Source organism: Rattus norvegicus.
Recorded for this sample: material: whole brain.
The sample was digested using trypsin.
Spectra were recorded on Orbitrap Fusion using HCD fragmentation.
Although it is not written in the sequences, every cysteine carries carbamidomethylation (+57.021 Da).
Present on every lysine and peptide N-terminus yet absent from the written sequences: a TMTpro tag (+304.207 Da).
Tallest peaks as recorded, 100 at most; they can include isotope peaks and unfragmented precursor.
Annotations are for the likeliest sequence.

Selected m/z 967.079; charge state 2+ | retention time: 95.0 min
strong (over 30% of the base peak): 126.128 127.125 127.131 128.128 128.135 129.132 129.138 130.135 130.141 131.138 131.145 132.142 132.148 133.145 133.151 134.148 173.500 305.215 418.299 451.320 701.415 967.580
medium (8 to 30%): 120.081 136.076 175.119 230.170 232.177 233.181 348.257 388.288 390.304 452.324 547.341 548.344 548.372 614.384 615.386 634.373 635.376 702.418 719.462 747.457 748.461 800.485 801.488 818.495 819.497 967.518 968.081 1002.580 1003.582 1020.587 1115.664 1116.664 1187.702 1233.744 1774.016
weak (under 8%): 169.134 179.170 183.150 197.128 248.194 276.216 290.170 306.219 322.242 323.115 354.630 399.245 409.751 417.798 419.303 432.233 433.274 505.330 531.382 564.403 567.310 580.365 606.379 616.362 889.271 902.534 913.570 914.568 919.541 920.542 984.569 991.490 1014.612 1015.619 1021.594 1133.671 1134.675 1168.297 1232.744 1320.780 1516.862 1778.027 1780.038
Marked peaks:
451.320	y1 +K
614.384	y2 +Y
701.415	y3 +S
800.485	y4 +V
913.570	y5 +L
1014.612	y6 +T
1115.664	y7 +T
418.299	b1 +L
547.341	b2 +E
634.373	b3 +S
747.457	b4 +I
818.495	b5 +A
919.541	b6 +T
1020.587	b7 +T
1133.671	b8 +L
1232.744	b9 +V
616.362	b3-H2O
1002.580	b7-H2O
390.304	a1
606.379	a3
719.462	a4
136.076	immonium Y
305.215	cleaved tag
126.128	reporter ion
127.125	reporter ion
127.131	reporter ion
128.128	reporter ion
128.135	reporter ion
129.132	reporter ion
129.138	reporter ion
130.135	reporter ion
130.141	reporter ion
131.138	reporter ion
131.145	reporter ion
132.142	reporter ion
132.148	reporter ion
133.145	reporter ion
133.151	reporter ion
134.148	reporter ion
306.219	cleaved tag M+1
419.303	b1 M+1
452.324	y1 M+1
548.344	b2 M+1
615.386	y2 M+1
635.376	b3 M+1
702.418	y3 M+1
748.461	b4 M+1
819.497	b5 M+1
914.568	y5 M+1
920.542	b6 M+1
1003.582	b7-H2O M+1
1021.594	b7 M+1
1134.675	b8 M+1
Best hit: LESIATTLVSYK (very strong)
Calculated monoisotopic mass: 1932.1429 Da; Share of listed intensity explained: 80%; Backbone bonds with an ion: 11 of 11; Source protein: Ankyrin repeat and FYVE domain containing 1 (Ankfy1, A0A8I5Y6Q8); Protein positions: 278-289; Protein's organism: Rattus norvegicus; Measured neutral mass: 1932.143 Da; Residues the ladder does not order: none